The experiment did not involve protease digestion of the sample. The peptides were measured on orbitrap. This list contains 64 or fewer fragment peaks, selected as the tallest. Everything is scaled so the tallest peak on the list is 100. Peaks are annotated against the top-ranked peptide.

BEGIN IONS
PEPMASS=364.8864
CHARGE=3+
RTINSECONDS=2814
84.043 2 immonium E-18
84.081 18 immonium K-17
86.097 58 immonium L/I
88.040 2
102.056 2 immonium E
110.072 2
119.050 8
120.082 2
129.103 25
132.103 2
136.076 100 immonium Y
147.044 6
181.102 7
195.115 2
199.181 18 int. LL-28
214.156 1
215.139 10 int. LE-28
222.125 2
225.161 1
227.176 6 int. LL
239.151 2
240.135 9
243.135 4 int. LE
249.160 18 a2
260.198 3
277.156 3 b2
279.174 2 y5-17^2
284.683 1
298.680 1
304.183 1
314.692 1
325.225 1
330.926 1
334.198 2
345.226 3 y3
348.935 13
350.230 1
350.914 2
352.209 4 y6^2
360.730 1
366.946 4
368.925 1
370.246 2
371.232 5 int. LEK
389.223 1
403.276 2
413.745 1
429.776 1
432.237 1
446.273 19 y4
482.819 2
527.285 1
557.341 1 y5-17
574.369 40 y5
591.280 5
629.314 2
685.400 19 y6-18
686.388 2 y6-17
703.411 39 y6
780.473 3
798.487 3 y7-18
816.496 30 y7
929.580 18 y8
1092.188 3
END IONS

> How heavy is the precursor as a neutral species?
M = (m/z − 1.00728) × 3 = 1091.637 Da.

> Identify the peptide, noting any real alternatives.
YLLEKTRVA
Reliability: confident, 99%
Runners-up: nothing close

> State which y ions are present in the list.
y3, y4, y5, y6, y7 and y8.